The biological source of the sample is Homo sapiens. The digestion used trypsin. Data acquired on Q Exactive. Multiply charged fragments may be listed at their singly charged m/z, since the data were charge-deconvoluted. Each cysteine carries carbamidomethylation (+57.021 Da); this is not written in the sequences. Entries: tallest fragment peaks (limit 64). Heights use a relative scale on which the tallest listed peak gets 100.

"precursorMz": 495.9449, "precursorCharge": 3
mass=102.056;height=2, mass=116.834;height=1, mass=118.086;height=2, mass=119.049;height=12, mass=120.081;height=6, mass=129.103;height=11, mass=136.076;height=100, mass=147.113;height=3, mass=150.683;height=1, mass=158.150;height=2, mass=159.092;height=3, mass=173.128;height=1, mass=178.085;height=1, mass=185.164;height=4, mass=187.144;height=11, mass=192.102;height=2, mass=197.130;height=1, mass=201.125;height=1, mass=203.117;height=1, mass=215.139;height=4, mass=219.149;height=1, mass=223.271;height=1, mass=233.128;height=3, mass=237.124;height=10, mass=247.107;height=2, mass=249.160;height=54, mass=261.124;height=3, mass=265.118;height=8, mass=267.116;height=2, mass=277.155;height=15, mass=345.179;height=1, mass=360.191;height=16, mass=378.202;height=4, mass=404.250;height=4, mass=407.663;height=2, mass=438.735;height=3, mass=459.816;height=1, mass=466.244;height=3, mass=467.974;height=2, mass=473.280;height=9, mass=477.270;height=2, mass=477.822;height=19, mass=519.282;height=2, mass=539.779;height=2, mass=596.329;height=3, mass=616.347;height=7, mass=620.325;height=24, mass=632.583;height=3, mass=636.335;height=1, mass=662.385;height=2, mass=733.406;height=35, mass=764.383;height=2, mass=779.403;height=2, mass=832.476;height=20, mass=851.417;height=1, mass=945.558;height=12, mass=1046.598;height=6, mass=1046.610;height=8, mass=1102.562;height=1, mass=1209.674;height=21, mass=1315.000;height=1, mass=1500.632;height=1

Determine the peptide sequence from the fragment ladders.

Taking the precursor at m/z 495.9449 with its charge of 3+, we get a neutral mass of 1484.813 Da.

We read the y series from the C-terminus, starting from water plus a proton (19.018):
y1 147.113: +128.095 = K
y3 404.250: +257.137 = a gap (could be E + K, or R + T, in either order)
y4 519.282: +115.032 = D
y5 620.325: +101.043 = T
y6 733.406: +113.081 = L/I
y7 832.476: +99.070 = V
y8 945.558: +113.082 = L/I
y9 1046.610: +101.052 = T
y10 1209.674: +163.064 = Y
Last y -> MH+ (whole peptide): 276.15 = a gap (could be L/I + Y, in either order)

Sequence with mass gaps: <gap 276.15>YTLVLTD<gap 257.137>K. L is written for L/I.

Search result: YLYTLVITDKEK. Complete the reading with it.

276.15: YL, 276.147 by calculation
257.137: KE, 257.138 by calculation
The peptide's calculated mass is 1484.813 Da.

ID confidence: secure
Identified fragments: 102.056: immonium E, 129.103: y1-18, 136.076: immonium Y, 147.113: y1, 187.144: internal TL-28, 197.130: internal TL-18, 215.139: internal TL, 237.124: internal YT-28, 247.107: internal YT-18, 249.160: a2, 265.118: internal YT, 277.155: b2, 345.179: internal TDK, 360.191: internal LYT-18, 378.202: internal LYT, 404.250: y3, 473.280: y8^2, 477.270: internal YTLV, 519.282: y4, 596.329: y10-18^2, 620.325: y5, 636.335: b5-18, 733.406: y6, 832.476: y7, 945.558: y8, 1046.610: y9, 1209.674: y10